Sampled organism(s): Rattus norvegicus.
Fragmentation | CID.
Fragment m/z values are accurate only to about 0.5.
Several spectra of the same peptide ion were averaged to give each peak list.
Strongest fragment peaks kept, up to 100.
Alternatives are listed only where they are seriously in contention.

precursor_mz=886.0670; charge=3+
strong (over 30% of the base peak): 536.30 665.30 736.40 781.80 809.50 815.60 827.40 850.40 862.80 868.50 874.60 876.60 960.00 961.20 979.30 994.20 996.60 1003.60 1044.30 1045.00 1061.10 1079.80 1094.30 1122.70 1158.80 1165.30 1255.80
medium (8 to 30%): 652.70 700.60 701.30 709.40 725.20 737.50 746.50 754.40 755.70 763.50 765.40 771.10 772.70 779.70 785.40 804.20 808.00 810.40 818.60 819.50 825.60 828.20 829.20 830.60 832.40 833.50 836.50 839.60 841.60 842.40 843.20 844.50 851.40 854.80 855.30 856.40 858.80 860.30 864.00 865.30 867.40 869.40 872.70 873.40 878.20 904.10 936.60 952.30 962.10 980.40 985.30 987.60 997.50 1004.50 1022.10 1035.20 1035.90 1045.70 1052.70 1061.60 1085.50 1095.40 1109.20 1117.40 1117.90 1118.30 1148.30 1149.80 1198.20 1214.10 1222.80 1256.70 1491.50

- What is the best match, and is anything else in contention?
  LVQEVTDFAKTC[+57.0215]VADENAENC[+57.0215]DK
Confidence in the match: high

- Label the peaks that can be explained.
  y4 (536.30) | y5 (665.30) | y6 (736.40) | b13++ (746.50) | y13++ (763.50) | b14++ (781.80) | b7 (785.40) | y21+++ (815.60) | y14++ (827.40) | y7-H2O (832.40) | b15++ (839.60) | y7 (850.40) | y7 isotope (851.40) | y15++ (862.80) | b16++ (904.10) | y16++ (936.60) | y8 (979.30) | y8 isotope (980.40) | y17++ (994.20) | b18++ (996.60) | b9 (1003.60) | b9 isotope (1004.50) | y18++ (1044.30) | b19++ (1061.10) | y19++ (1094.30) | b20++ (1118.30) | y20++ (1158.80) | b21++ (1198.20) | y21++ (1222.80) | b22++ (1255.80)

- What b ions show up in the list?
  b7, b9, b13, b14, b15, b16, b18, b19, b20, b21 and b22.

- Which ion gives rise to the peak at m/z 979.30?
  The peak at m/z 979.30 is y8: the last 8 residues (ENAENCDK), charge 1+.

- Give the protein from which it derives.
  Albumin (Alb, P02770), residues 66 to 88.